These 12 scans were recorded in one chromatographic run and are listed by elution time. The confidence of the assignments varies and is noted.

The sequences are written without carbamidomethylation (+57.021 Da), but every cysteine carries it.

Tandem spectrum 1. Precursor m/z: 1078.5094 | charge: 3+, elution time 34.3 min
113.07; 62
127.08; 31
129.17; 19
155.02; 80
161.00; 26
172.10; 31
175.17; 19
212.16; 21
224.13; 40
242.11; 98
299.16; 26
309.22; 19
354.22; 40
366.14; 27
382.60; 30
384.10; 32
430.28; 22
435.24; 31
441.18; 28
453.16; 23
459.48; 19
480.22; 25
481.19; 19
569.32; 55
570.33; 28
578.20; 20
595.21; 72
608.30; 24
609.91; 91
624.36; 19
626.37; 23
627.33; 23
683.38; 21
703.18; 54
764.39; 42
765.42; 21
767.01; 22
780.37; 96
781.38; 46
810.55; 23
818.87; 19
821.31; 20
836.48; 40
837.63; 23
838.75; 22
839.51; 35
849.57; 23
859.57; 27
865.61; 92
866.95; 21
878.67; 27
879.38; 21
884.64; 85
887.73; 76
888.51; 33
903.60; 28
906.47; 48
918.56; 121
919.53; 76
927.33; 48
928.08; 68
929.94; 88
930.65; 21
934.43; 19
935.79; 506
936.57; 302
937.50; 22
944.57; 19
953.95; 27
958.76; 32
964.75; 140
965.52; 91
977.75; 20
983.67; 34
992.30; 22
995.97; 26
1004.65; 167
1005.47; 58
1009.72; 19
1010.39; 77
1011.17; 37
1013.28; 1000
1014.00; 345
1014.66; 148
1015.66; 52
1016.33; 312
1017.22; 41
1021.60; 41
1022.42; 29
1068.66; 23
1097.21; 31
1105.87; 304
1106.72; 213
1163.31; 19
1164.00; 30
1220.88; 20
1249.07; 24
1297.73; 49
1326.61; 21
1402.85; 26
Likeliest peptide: GMPGSPGGPGNDGKPGPPGSQGESGRPGPPGPSGPR (confidence 99%)
Monoisotopic mass: 3232.5068 Da
Bond coverage: 8 of 35
Precursor neutral mass: 3232.506 Da
Residues whose order the peaks leave open: G1-S5, P6-D12, G13-K14, P15-E23, S24-R26, P29-P35
Peaks accounted for:
161.00  a_2
175.17  y_1
430.28  b_5
609.91  y_13 2+
764.39  y_8
765.42  y_8 M+1
821.31  y_9
918.56  y_10
919.53  y_10 M+1
929.94  y_31-NH3 3+ or y_31-H2O 3+
935.79  y_31 3+ or y_20 2+
964.75  y_21 2+ or y_32 3+
1013.28  y_22 2+
1014.66  b_35-H2O 3+
1105.87  y_24 2+
1402.85  y_31 2+

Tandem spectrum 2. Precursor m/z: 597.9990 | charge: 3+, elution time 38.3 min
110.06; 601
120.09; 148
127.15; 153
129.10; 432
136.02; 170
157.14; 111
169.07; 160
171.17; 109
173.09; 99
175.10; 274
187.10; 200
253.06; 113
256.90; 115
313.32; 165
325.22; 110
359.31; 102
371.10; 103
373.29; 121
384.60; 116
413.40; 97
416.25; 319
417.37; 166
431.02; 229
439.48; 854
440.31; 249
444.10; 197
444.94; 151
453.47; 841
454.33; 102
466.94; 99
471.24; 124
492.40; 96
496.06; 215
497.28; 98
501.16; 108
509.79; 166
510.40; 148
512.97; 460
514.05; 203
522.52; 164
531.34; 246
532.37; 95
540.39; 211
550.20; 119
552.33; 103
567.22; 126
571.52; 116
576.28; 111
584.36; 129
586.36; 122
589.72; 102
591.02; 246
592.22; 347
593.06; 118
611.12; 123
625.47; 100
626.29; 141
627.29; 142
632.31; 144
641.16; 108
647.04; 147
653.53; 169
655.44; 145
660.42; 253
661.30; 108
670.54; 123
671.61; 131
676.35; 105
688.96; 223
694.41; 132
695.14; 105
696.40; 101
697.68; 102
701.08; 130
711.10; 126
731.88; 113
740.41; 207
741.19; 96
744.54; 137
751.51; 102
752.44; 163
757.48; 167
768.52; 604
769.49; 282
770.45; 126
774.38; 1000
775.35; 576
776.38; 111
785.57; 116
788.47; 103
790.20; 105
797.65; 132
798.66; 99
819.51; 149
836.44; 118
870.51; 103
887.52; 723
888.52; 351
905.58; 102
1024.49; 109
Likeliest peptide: RKALAIDHLNEDQLR (confidence 99%)
Monoisotopic mass: 1790.9751 Da
Bond coverage: 9 of 14
Precursor neutral mass: 1790.975 Da
Residues whose order the peaks leave open: R1-A5, Q13-L14
Peaks accounted for:
110.06  immonium H
129.10  a_1
157.14  y_1-H2O
175.10  y_1
416.25  y_3
453.47  b_8 2+
512.97  y_8 2+
531.34  y_4
532.37  y_4 M+1
540.39  b_5
592.22  prec-H2O 3+
653.53  b_6
660.42  y_5
661.30  y_5 M+1
688.96  b_12 2+
768.52  b_7
769.49  b_7 M+1
774.38  y_6
775.35  y_6 M+1
887.52  y_7
888.52  y_7 M+1
905.58  b_8
1024.49  y_8

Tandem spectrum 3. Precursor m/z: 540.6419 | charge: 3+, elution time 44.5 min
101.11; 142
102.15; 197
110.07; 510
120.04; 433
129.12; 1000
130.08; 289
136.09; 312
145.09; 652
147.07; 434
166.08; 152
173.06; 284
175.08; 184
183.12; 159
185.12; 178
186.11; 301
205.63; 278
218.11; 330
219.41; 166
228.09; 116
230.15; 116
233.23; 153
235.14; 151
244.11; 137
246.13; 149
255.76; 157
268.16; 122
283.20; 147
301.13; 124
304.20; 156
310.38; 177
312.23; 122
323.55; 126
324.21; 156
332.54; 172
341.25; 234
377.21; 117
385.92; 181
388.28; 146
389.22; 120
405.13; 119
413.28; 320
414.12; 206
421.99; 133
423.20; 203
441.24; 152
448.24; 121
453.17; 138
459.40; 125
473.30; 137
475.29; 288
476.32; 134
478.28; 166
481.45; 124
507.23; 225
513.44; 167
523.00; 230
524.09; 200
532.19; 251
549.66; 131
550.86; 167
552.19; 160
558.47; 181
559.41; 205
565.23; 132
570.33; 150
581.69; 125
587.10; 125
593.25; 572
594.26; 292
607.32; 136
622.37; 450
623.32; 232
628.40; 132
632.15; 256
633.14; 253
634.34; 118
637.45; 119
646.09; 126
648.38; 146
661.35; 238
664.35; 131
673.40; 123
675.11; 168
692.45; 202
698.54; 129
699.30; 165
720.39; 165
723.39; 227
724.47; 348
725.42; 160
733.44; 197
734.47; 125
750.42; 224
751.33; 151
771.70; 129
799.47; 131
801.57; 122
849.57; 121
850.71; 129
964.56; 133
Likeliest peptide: TAGKGKLDVQFSGLAK (confidence 99%)
Monoisotopic mass: 1618.9043 Da
Bond coverage: 9 of 15
Precursor neutral mass: 1618.904 Da
Residues whose order the peaks leave open: T1-A2, K4-L7, D8-V9, G13-L14
Peaks accounted for:
110.07  y_2 2+
120.04  immonium F
129.12  y_1-H2O
145.09  a_2
147.07  y_1
173.06  b_2
218.11  y_2
230.15  b_3
388.28  y_4
475.29  y_5
622.37  y_6
623.32  y_6 M+1
724.47  y_14 2+
750.42  y_7
964.56  y_9

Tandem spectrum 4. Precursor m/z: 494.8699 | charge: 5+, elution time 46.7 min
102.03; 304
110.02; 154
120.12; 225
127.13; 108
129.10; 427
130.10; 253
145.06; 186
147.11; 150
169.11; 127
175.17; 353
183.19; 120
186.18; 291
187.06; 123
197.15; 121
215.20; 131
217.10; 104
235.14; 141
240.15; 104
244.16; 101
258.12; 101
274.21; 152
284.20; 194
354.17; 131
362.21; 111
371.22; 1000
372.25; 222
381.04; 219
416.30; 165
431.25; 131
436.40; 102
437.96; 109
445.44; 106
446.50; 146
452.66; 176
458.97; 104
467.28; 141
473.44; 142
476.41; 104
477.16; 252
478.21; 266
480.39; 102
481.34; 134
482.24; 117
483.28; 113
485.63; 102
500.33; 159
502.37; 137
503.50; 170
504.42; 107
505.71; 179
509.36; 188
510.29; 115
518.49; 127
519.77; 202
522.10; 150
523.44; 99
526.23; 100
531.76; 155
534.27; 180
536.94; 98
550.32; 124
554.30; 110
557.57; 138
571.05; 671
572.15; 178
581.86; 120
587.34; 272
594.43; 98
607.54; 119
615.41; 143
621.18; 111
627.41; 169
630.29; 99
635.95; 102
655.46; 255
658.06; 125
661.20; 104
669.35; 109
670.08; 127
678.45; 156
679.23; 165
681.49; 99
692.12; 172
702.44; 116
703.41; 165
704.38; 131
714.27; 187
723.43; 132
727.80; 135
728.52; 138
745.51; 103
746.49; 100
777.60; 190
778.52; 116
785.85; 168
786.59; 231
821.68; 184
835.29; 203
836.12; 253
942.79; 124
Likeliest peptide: SGAPWFKKPLRNTSVVDSEPVR (confidence 99%)
Monoisotopic mass: 2469.3128 Da
Bond coverage: 8 of 21
Precursor neutral mass: 2469.313 Da
Residues whose order the peaks leave open: S1-G2, A3-N12, T13-V16
Peaks accounted for:
120.12  immonium F
145.06  b_2
175.17  y_1
274.21  y_2
371.22  y_3
372.25  y_3 M+1
500.33  y_4
587.34  y_5
692.12  b_12 2+
702.44  y_6
942.79  b_17 2+

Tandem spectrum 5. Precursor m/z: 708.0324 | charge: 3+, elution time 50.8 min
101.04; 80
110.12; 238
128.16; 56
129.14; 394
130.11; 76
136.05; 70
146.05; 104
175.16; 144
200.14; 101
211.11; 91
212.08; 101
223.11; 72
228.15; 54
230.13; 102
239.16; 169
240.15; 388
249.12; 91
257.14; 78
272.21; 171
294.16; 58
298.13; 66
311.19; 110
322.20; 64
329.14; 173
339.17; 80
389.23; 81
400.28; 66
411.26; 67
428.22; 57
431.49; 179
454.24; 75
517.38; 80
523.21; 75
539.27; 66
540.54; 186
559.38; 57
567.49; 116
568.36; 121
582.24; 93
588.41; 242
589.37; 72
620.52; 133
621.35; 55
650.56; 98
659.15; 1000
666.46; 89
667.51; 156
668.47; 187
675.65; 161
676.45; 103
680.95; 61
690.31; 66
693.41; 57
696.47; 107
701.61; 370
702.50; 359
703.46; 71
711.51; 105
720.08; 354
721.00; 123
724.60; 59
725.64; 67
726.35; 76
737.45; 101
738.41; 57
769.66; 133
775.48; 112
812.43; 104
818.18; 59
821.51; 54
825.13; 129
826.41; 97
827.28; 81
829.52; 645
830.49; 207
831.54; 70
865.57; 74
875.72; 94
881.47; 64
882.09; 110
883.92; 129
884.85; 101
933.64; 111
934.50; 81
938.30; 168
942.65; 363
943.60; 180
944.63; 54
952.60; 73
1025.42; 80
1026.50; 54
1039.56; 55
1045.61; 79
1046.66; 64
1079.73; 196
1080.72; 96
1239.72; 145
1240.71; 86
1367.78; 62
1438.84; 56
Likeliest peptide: QQVDNVAQCHIQLAQTLR (confidence 99%)
Monoisotopic mass: 2121.0749 Da
Bond coverage: 15 of 17
Precursor neutral mass: 2121.075 Da
Residues whose order the peaks leave open: T16-L17
Peaks accounted for:
101.04  a_1
110.12  immonium H
129.14  b_2 2+
175.16  y_1
239.16  b_2-H2O
240.15  b_2-NH3
257.14  b_2
339.17  b_3-NH3
389.23  y_3
454.24  b_4-NH3
517.38  y_4
540.54  y_9 2+
568.36  b_5-NH3
588.41  y_5
589.37  y_5 M+1
620.52  y_10 2+
666.46  b_6-H2O
675.65  y_11-H2O 2+
701.61  y_6
711.51  b_12 2+
720.08  y_12 2+
737.45  b_7-H2O
769.66  y_13 2+
826.41  y_14 2+
829.52  y_7
830.49  y_7 M+1
865.57  b_8-H2O
883.92  y_15 2+
933.64  y_16 2+
942.65  y_8
943.60  y_8 M+1
1079.73  y_9
1080.72  y_9 M+1
1239.72  y_10
1240.71  y_10 M+1
1367.78  y_11
1438.84  y_12

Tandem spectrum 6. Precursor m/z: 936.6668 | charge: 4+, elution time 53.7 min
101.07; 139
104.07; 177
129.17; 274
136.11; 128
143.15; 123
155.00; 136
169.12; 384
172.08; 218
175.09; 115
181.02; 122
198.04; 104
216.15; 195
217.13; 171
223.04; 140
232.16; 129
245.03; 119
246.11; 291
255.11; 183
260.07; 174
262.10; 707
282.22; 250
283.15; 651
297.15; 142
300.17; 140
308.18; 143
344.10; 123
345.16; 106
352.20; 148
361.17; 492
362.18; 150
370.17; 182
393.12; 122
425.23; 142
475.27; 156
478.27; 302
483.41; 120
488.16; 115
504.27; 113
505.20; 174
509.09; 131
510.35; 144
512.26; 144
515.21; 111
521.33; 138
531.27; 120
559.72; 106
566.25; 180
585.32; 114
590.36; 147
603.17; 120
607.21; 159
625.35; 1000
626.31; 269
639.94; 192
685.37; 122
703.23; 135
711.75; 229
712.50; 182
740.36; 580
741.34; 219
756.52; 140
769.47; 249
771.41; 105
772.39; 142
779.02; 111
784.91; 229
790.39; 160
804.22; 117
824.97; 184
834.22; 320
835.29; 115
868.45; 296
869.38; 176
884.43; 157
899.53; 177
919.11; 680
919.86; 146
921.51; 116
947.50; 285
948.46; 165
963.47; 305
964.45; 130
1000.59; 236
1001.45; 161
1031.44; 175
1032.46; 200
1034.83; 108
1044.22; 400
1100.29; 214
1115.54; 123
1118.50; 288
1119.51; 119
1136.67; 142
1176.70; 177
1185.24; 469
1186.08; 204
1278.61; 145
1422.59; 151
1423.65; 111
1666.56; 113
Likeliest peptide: M[Oxidation]NVCVSKQPAIMPGQSYGLEDGSCSYKDFSESR (confidence 80%) or MNVCVSKQPAIM[Oxidation]PGQSYGLEDGSCSYKDFSESR (confidence 15%)
Positional isomers that this scan does not fully resolve.
Precursor neutral mass: 3742.638 Da
Peaks accounted for for the leading candidate:
104.07  immonium M
136.11  immonium Y
175.09  y_1
262.10  b_2 or y_2
361.17  b_3
362.18  b_3 M+1
478.27  y_4
521.33  b_4
625.35  y_5
626.31  y_5 M+1
639.94  y_10 2+
740.36  y_6
741.34  y_6 M+1
769.47  y_13 2+
834.22  y_22 3+
868.45  y_7
869.38  y_7 M+1
919.11  y_16 2+
963.47  b_8
964.45  b_8 M+1
1000.59  y_17 2+
1031.44  y_8
1044.22  y_18 2+
1118.50  y_9
1119.51  y_9 M+1
1136.67  y_20 2+
1185.24  y_21 2+
1278.61  y_10
1422.59  y_12
1423.65  y_12 M+1
1666.56  y_14

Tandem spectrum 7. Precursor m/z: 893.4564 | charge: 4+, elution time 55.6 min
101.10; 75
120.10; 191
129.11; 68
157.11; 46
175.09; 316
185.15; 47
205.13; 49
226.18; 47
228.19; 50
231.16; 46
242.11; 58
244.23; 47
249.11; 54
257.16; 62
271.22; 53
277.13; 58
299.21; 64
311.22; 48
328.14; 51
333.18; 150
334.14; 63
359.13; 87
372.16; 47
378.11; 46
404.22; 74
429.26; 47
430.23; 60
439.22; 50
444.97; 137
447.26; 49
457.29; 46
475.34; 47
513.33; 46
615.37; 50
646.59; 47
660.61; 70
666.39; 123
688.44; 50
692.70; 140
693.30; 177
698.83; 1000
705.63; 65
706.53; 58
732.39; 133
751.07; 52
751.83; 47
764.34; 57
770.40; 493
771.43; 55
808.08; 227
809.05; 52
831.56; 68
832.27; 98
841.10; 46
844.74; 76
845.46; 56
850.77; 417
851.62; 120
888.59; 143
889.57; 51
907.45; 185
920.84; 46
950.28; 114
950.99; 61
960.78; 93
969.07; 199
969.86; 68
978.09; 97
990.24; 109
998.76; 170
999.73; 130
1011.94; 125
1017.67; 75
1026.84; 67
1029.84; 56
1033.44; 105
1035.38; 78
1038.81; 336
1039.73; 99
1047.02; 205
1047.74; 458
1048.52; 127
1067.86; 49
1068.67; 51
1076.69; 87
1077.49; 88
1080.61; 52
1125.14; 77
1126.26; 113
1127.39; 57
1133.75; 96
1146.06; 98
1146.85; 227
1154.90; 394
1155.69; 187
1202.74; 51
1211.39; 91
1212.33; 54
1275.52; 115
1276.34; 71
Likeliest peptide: FGQAATM[Oxidation]EGIGAIGGTPPAFNRPAPGAEFAPNKRR (confidence 99%)
Monoisotopic mass: 3569.7950 Da
Bond coverage: 15 of 34
Precursor neutral mass: 3569.796 Da
Residues whose order the peaks leave open: F1-G2, T6-E8, G9-I10, G11-A12, P18-A27, F29-R34
Peaks accounted for:
120.10  immonium F
175.09  y_1
205.13  b_2
333.18  b_3
404.22  b_4
444.97  y_7 2+
457.29  b_5-H2O
475.34  b_5
666.39  y_18 3+
698.83  y_19 3+
732.39  y_20 3+
770.40  y_22 3+
808.08  y_23 3+
850.77  y_25 3+
888.59  y_7
889.57  y_7 M+1
907.45  y_27 3+
950.28  y_17 2+ or y_28 3+
998.76  y_18 2+
1017.67  y_8
1047.02  y_19 2+
1126.26  y_21 2+
1154.90  y_22 2+
1211.39  y_23 2+
1275.52  y_25 2+

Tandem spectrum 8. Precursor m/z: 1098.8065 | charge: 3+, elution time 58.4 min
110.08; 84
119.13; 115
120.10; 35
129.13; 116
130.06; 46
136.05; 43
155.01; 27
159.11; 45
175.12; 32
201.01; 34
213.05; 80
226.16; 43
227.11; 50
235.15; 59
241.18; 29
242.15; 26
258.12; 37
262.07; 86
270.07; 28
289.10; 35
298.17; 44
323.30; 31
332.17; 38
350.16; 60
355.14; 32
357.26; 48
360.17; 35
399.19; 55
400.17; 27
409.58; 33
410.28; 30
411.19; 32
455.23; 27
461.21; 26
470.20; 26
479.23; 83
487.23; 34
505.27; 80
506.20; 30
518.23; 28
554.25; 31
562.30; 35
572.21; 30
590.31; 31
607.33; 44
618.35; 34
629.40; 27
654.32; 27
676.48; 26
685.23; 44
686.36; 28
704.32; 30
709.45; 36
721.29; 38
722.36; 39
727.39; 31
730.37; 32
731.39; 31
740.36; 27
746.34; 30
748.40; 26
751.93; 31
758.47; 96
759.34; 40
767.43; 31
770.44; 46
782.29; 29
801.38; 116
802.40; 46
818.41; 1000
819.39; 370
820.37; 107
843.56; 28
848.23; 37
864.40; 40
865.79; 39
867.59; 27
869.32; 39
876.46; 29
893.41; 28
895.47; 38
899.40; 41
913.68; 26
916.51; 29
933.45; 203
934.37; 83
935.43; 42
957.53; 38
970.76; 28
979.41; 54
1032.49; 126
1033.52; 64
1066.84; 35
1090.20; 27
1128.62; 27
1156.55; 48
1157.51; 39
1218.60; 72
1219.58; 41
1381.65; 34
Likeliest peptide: TCKDLQLCHPDFPDGEYWVDPNQGCSR (confidence 99%)
Monoisotopic mass: 3293.3965 Da
Bond coverage: 14 of 26
Precursor neutral mass: 3293.398 Da
Residues whose order the peaks leave open: T1-D4, L7-H9, P10-F12, P13-D14, G15-E16, Y17-W18, G24-S26
Peaks accounted for:
110.08  immonium H
136.05  immonium Y
159.11  immonium W
175.12  y_1
262.07  b_2 or y_2
461.21  y_4-H2O
479.23  y_4
487.23  b_4-H2O
505.27  b_4
506.20  b_4 M+1
607.33  y_5
618.35  b_5
704.32  y_6-NH3
721.29  y_6
746.34  b_6
758.47  b_12 2+
801.38  y_7-NH3
802.40  y_7-NH3 M+1
818.41  y_7
819.39  y_7 M+1
864.40  b_14 2+
933.45  y_8
934.37  y_8 M+1
957.53  b_16 2+
1032.49  y_9
1033.52  y_9 M+1
1156.55  b_9
1157.51  b_9 M+1
1381.65  y_11

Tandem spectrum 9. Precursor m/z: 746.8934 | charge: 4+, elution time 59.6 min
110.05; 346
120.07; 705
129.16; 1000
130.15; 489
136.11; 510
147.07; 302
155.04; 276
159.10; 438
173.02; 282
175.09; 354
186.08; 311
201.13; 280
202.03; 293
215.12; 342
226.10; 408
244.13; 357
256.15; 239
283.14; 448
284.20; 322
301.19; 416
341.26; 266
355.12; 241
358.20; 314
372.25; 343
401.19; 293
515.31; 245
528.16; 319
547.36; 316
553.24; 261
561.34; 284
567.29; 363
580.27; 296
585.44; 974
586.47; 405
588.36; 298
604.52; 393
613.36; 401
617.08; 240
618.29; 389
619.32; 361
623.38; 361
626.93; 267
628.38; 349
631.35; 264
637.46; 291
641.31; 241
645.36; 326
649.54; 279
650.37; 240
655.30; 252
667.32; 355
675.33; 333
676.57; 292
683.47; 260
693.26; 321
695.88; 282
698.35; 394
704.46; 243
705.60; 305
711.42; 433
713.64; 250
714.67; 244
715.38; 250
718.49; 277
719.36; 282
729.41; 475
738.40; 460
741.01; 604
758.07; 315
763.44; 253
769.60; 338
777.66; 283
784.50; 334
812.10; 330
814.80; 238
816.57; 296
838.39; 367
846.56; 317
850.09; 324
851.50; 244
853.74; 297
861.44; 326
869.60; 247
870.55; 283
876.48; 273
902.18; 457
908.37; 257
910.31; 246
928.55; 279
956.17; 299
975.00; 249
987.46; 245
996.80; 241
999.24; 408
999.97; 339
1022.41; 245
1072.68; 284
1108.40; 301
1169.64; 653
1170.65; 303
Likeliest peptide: VSNVAGDNACSGILTVKEPPSFLVKPER (confidence 99%)
Monoisotopic mass: 2983.5437 Da
Bond coverage: 10 of 27
Precursor neutral mass: 2983.544 Da
Residues whose order the peaks leave open: V1-N3, V4-G6, D7-C10, G12-T15, V16-E18, P20-L23, V24-K25, P26-E27
Peaks accounted for:
120.07  immonium F
159.10  a_2
175.09  y_1
301.19  b_3
401.19  y_3
528.16  b_6
628.38  y_5
637.46  y_17 3+
763.44  y_13 2+
870.55  y_15 2+ or y_7-H2O
908.37  b_18 2+
999.24  y_18 2+
1072.68  y_9
1169.64  y_10
1170.65  y_10 M+1

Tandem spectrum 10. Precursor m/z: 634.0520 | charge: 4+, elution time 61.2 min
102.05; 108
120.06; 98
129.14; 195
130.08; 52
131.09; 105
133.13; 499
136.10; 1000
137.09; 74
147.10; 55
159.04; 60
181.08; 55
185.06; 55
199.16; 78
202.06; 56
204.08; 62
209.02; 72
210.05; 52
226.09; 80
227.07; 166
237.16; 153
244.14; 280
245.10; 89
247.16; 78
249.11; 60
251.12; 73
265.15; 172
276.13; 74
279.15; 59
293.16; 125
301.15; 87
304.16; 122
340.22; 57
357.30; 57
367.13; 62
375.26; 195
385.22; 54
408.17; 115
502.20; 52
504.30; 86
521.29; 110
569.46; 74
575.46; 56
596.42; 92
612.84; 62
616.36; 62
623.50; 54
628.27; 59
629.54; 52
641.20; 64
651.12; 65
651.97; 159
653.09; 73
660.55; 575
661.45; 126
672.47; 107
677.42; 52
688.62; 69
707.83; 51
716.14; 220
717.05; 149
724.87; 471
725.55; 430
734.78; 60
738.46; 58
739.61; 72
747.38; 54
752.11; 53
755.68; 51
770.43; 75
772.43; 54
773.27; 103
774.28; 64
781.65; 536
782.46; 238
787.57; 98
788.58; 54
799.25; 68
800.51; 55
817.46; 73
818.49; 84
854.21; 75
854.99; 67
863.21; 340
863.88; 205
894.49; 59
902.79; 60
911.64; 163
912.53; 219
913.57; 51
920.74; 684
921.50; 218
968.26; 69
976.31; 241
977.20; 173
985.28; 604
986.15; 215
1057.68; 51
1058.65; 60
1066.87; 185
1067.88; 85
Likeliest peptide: DQGTYEDYLEGLRVFDKEGNGK (confidence 99%)
Monoisotopic mass: 2532.1769 Da
Bond coverage: 15 of 21
Precursor neutral mass: 2532.179 Da
Residues whose order the peaks leave open: D1-Q2, G11-V14, D16-K17, G19-N20
Peaks accounted for:
120.06  immonium F
129.14  y_1-H2O
136.10  immonium Y
147.10  y_1
204.08  y_2
226.09  b_2-H2O
227.07  b_2-NH3
244.14  b_2
301.15  b_3
375.26  y_4
504.30  y_5
660.55  y_12 2+
724.87  y_13 2+
747.38  y_7
781.65  y_14 2+
863.21  y_15 2+
894.49  y_8
911.64  y_16-H2O 2+
920.74  y_16 2+
985.28  y_17 2+
1066.87  y_18 2+

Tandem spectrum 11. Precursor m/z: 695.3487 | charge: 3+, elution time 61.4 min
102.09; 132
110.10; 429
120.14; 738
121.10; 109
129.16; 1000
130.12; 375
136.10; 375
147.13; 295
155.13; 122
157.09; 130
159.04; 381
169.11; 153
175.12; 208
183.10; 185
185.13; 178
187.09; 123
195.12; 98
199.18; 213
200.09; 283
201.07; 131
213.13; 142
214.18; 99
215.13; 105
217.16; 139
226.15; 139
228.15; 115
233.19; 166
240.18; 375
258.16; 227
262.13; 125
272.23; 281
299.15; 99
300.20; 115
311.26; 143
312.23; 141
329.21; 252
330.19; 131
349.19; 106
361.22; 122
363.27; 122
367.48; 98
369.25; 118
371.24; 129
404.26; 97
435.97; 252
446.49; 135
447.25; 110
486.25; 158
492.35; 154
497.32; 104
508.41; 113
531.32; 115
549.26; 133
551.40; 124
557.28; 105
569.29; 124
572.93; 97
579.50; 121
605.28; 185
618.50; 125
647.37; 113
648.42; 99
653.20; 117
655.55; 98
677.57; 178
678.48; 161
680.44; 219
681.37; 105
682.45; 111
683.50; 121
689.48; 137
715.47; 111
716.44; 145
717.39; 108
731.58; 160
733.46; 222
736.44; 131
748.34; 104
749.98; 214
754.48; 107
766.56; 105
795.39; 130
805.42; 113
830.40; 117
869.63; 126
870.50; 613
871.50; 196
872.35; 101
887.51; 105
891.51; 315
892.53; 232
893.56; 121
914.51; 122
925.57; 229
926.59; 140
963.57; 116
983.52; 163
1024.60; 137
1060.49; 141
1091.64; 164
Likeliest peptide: EKAQELSEWIHQLESEK (confidence 99%)
Monoisotopic mass: 2083.0222 Da
Bond coverage: 9 of 16
Precursor neutral mass: 2083.024 Da
Residues whose order the peaks leave open: E1-K2, Q4-E5, L6-W9, L13-E14, S15-E16
Peaks accounted for:
102.09  a_1
110.10  immonium H
129.16  y_1-H2O
147.13  y_1
159.04  immonium W
240.18  b_2-H2O
258.16  b_2
329.21  b_3
363.27  y_3
492.35  y_4 or y_8 2+
551.40  b_9 2+
569.29  b_5-NH3
605.28  y_5
733.46  y_6
749.98  y_12 2+
870.50  y_7
871.50  y_7 M+1
983.52  y_8

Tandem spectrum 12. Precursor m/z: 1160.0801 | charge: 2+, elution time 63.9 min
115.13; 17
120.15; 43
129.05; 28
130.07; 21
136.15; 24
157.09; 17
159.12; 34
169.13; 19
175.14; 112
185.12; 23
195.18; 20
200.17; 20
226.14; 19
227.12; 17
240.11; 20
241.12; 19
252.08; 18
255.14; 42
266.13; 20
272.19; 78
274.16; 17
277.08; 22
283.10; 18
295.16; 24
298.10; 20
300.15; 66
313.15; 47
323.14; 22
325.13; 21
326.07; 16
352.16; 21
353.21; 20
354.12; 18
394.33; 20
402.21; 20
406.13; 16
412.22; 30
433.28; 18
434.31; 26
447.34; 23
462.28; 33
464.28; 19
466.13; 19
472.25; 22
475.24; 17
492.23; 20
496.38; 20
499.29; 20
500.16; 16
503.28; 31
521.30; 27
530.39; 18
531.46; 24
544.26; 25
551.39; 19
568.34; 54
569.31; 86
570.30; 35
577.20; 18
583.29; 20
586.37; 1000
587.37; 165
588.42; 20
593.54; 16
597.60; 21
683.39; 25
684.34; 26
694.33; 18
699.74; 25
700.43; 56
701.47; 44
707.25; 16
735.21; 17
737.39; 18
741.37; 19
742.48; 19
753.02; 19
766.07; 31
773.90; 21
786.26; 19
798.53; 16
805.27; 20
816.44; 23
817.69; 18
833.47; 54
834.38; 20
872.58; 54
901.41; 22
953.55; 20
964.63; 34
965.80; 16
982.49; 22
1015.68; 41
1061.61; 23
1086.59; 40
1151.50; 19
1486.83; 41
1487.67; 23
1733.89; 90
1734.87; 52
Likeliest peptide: WLFETRPLDAFNQDPSQVR (confidence 99%)
Monoisotopic mass: 2318.1444 Da
Bond coverage: 7 of 18
Precursor neutral mass: 2318.146 Da
Residues whose order the peaks leave open: W1-L2, T5-R6, P7-D14, P15-S16, Q17-V18
Peaks accounted for:
120.15  immonium F
175.14  y_1
272.19  a_2
300.15  b_2
402.21  y_3
447.34  b_3
472.25  y_4-NH3
568.34  y_5-H2O
569.31  y_5-NH3
570.30  y_5-NH3 M+1
586.37  y_5
587.37  y_5 M+1
683.39  y_6-H2O
684.34  y_6-NH3
816.44  b_6-NH3
833.47  b_6
834.38  b_6 M+1
872.58  y_15 2+
1015.68  a_8
1486.83  y_13
1487.67  y_13 M+1
1733.89  b_14
1734.87  b_14 M+1

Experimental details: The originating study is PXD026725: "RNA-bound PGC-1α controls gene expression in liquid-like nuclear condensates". The origin of the sample is Mus musculus. The study asks how the C-terminal domain of the transcriptional coactivator PGC-1α binds RNA and assembles protein complexes in muscle cells. Recombinant His-tagged PGC-1α CTD was used to pull down interacting proteins from C2C12 myotube nuclear extracts, with or without RNase treatment, against no-bait controls; TMT proteomics was also performed. The peptides result from digestion with trypsin. Fragments were measured at unit resolution, so match them within 0.5 m/z.